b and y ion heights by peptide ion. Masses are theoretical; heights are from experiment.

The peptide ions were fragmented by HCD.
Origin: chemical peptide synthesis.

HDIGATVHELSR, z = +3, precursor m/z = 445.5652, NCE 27
m/z 175.119 height 10.00 assignment y1
m/z 212.103 height 3.00 assignment b4++
m/z 253.093 height 42.99 assignment b2
m/z 262.151 height 6.00 assignment y2
m/z 298.145 height 3.00 assignment b6++
m/z 321.172 height 100.00 assignment y5++
m/z 366.177 height 8.00 assignment b3
m/z 370.706 height 10.00 assignment y6++
m/z 375.235 height 29.00 assignment y3
m/z 416.209 height 23.00 assignment b8++
m/z 421.230 height 9.00 assignment y7++
m/z 423.199 height 4.00 assignment b4
m/z 456.749 height 6.00 assignment y8++
m/z 480.730 height 15.00 assignment b9++
m/z 485.259 height 31.01 assignment y9++
m/z 494.236 height 15.00 assignment b5
m/z 504.278 height 81.01 assignment y4
m/z 537.272 height 3.00 assignment b10++
m/z 541.801 height 40.99 assignment y10++
m/z 580.788 height 2.00 assignment b11++
m/z 595.283 height 28.00 assignment b6
m/z 599.315 height 40.99 assignment y11++
m/z 641.337 height 74.02 assignment y5
m/z 694.352 height 26.00 assignment b7
m/z 740.405 height 10.00 assignment y6
m/z 841.453 height 11.00 assignment y7
m/z 912.490 height 2.00 assignment y8
m/z 969.511 height 13.00 assignment y9

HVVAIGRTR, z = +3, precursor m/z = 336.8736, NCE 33
m/z 175.119 height 62.01 assignment y1
m/z 216.638 height 5.00 assignment y3++
m/z 237.135 height 29.00 assignment b2
m/z 276.167 height 10.00 assignment y2
m/z 301.690 height 10.00 assignment y5++
m/z 336.203 height 9.00 assignment b3
m/z 337.209 height 41.99 assignment y6++
m/z 386.743 height 100.00 assignment y7++
m/z 407.240 height 15.00 assignment b4
m/z 436.277 height 68.99 assignment y8++
m/z 489.289 height 18.01 assignment y4
m/z 602.373 height 13.00 assignment y5
m/z 673.410 height 30.00 assignment y6

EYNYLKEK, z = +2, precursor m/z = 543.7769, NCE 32
m/z 147.113 height 53.86 assignment y1
m/z 276.155 height 52.73 assignment y2
m/z 293.113 height 23.07 assignment b2
m/z 340.703 height 5.49 assignment y5++
m/z 397.724 height 20.87 assignment y6++
m/z 404.250 height 78.03 assignment y3
m/z 406.203 height 2.20 assignment b6++
m/z 407.156 height 19.78 assignment b3
m/z 479.256 height 26.37 assignment y7++
m/z 517.334 height 80.22 assignment y4
m/z 570.219 height 5.49 assignment b4
m/z 680.398 height 71.44 assignment y5
m/z 794.441 height 100.00 assignment y6
m/z 811.398 height 5.49 assignment b6
m/z 940.441 height 13.18 assignment b7
m/z 957.504 height 10.99 assignment y7

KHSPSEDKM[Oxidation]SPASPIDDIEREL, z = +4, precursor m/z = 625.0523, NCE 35
m/z 132.102 height 23.00 assignment y1
m/z 266.161 height 18.01 assignment b2
m/z 353.193 height 18.99 assignment b3
m/z 414.192 height 3.00 assignment b11+++
m/z 417.246 height 21.00 assignment y3
m/z 437.871 height 3.00 assignment b12+++
m/z 466.882 height 6.00 assignment b13+++
m/z 499.233 height 7.00 assignment b14+++
m/z 546.288 height 66.99 assignment y4
m/z 550.285 height 13.00 assignment y9++
m/z 572.259 height 5.00 assignment b10++
m/z 620.785 height 4.00 assignment b11++
m/z 656.304 height 12.00 assignment b12++
m/z 659.372 height 40.99 assignment y5
m/z 666.321 height 4.00 assignment b6
m/z 699.820 height 35.01 assignment b13++
m/z 774.399 height 47.00 assignment y6
m/z 781.348 height 7.00 assignment b7
m/z 889.426 height 100.00 assignment y7
m/z 1002.510 height 16.00 assignment y8
m/z 1099.563 height 8.00 assignment y9

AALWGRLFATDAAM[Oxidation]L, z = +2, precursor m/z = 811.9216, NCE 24
m/z 143.081 height 2.00 assignment b2
m/z 256.166 height 9.00 assignment b3
m/z 279.137 height 100.00 assignment y2
m/z 350.174 height 32.01 assignment y3
m/z 421.212 height 10.00 assignment y4
m/z 442.245 height 7.00 assignment b4
m/z 493.782 height 1.00 assignment b9++
m/z 499.266 height 2.00 assignment b5
m/z 536.238 height 12.00 assignment y5
m/z 544.306 height 3.00 assignment b10++
m/z 601.819 height 30.00 assignment b11++
m/z 637.338 height 48.00 assignment b12++
m/z 655.367 height 6.00 assignment b6
m/z 672.857 height 48.00 assignment b13++
m/z 684.342 height 8.00 assignment y12++
m/z 708.323 height 17.00 assignment y7
m/z 740.884 height 5.00 assignment y13++
m/z 746.374 height 37.01 assignment b14++
m/z 768.452 height 14.00 assignment b7
m/z 855.392 height 5.00 assignment y8
m/z 915.520 height 36.01 assignment b8
m/z 968.476 height 1.00 assignment y9
m/z 986.557 height 28.00 assignment b9
m/z 1087.605 height 23.00 assignment b10
m/z 1124.577 height 1.00 assignment y10
m/z 1181.598 height 12.00 assignment y11
m/z 1202.632 height 21.00 assignment b11
m/z 1273.669 height 28.00 assignment b12
m/z 1344.706 height 62.99 assignment b13
m/z 1367.678 height 5.00 assignment y12
m/z 1491.741 height 2.00 assignment b14

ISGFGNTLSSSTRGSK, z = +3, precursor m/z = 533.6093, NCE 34
m/z 147.113 height 21.00 assignment y1
m/z 201.123 height 27.00 assignment b2
m/z 224.137 height 2.00 assignment y4++
m/z 234.145 height 6.00 assignment y2
m/z 258.145 height 6.00 assignment b3
m/z 291.166 height 6.00 assignment y3
m/z 405.213 height 8.00 assignment b4
m/z 447.267 height 3.00 assignment y4
m/z 461.751 height 6.00 assignment y9++
m/z 512.275 height 10.00 assignment y10++
m/z 548.315 height 6.00 assignment y5
m/z 569.297 height 15.00 assignment y11++
m/z 576.278 height 3.00 assignment b6
m/z 597.807 height 39.99 assignment y12++
m/z 635.347 height 17.00 assignment y6
m/z 671.341 height 20.00 assignment y13++
m/z 677.325 height 6.00 assignment b7
m/z 699.852 height 56.01 assignment y14++
m/z 722.379 height 36.01 assignment y7
m/z 743.368 height 98.00 assignment y15++
m/z 809.411 height 100.00 assignment y8
m/z 922.495 height 35.01 assignment y9
m/z 1023.543 height 22.00 assignment y10
m/z 1137.586 height 9.00 assignment y11
m/z 1194.607 height 13.00 assignment y12

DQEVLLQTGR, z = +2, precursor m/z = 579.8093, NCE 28
m/z 175.119 height 3.00 assignment y1
m/z 232.140 height 6.00 assignment y2
m/z 244.093 height 58.98 assignment b2
m/z 333.188 height 15.00 assignment y3
m/z 373.135 height 58.98 assignment b3
m/z 461.247 height 34.01 assignment y4
m/z 472.204 height 24.00 assignment b4
m/z 574.331 height 64.01 assignment y5
m/z 585.288 height 9.00 assignment b5
m/z 687.415 height 100.00 assignment y6
m/z 698.372 height 3.00 assignment b6
m/z 786.483 height 52.98 assignment y7
m/z 915.526 height 68.02 assignment y8

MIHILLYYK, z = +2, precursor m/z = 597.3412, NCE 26
m/z 147.113 height 7.00 assignment y1
m/z 245.132 height 6.00 assignment b2
m/z 310.176 height 8.00 assignment y2
m/z 382.191 height 23.00 assignment b3
m/z 473.239 height 6.00 assignment y3
m/z 475.279 height 100.00 assignment y7++
m/z 495.275 height 8.00 assignment b4
m/z 531.821 height 8.00 assignment y8++
m/z 586.324 height 7.00 assignment y4
m/z 608.359 height 6.00 assignment b5
m/z 699.408 height 18.01 assignment y5
m/z 721.443 height 6.00 assignment b6
m/z 812.492 height 23.00 assignment y6
m/z 884.506 height 8.00 assignment b7
m/z 949.551 height 29.00 assignment y7
m/z 1047.570 height 3.00 assignment b8
m/z 1062.635 height 3.00 assignment y8

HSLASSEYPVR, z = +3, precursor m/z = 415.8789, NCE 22
m/z 175.119 height 7.00 assignment y1
m/z 186.124 height 21.00 assignment y3++
m/z 225.098 height 4.00 assignment b2
m/z 267.655 height 13.00 assignment y4++
m/z 274.187 height 5.00 assignment y2
m/z 338.182 height 5.00 assignment b3
m/z 371.240 height 100.00 assignment y3
m/z 375.693 height 1.00 assignment y6++
m/z 409.219 height 13.00 assignment b4
m/z 496.251 height 12.00 assignment b5
m/z 534.303 height 50.98 assignment y4
m/z 583.283 height 9.00 assignment b6
m/z 663.346 height 11.00 assignment y5
m/z 712.326 height 40.99 assignment b7
m/z 750.378 height 3.00 assignment y6
m/z 875.389 height 3.00 assignment b8

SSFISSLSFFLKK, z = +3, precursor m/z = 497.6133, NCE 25
m/z 147.113 height 4.00 assignment y1
m/z 175.071 height 29.00 assignment b2
m/z 275.208 height 3.00 assignment y2
m/z 322.140 height 6.00 assignment b3
m/z 341.718 height 2.00 assignment y5++
m/z 385.234 height 3.00 assignment y6++
m/z 388.292 height 3.00 assignment y3
m/z 435.224 height 2.00 assignment b4
m/z 441.776 height 3.00 assignment y7++
m/z 485.292 height 7.00 assignment y8++
m/z 528.808 height 60.01 assignment y9++
m/z 535.360 height 4.00 assignment y4
m/z 585.350 height 54.98 assignment y10++
m/z 658.884 height 100.00 assignment y11++
m/z 682.429 height 5.00 assignment y5
m/z 702.400 height 24.00 assignment y12++
m/z 769.461 height 15.00 assignment y6
m/z 882.545 height 4.00 assignment y7
m/z 969.577 height 7.00 assignment y8
m/z 1056.609 height 26.00 assignment y9

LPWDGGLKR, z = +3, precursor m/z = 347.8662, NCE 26
m/z 175.119 height 4.94 assignment y1
m/z 211.144 height 2.47 assignment b2
m/z 265.674 height 14.81 assignment y5++
m/z 303.214 height 3.70 assignment y2
m/z 323.188 height 4.94 assignment y6++
m/z 416.227 height 35.80 assignment y7++
m/z 464.754 height 100.00 assignment y8++
m/z 473.319 height 1.23 assignment y4
m/z 530.341 height 14.81 assignment y5
m/z 645.368 height 32.10 assignment y6
m/z 831.447 height 14.81 assignment y7

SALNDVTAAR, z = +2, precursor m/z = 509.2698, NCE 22
m/z 159.076 height 36.01 assignment b2
m/z 175.119 height 5.00 assignment y1
m/z 246.156 height 8.00 assignment y2
m/z 272.160 height 33.01 assignment b3
m/z 317.193 height 16.00 assignment y3
m/z 373.693 height 4.00 assignment y7++
m/z 386.203 height 12.00 assignment b4
m/z 418.241 height 66.02 assignment y4
m/z 430.235 height 91.02 assignment y8++
m/z 465.754 height 7.00 assignment y9++
m/z 501.230 height 16.00 assignment b5
m/z 517.309 height 36.01 assignment y5
m/z 600.299 height 7.00 assignment b6
m/z 632.336 height 50.00 assignment y6
m/z 701.346 height 2.00 assignment b7
m/z 746.379 height 100.00 assignment y7
m/z 843.421 height 3.00 assignment b9
m/z 859.463 height 34.01 assignment y8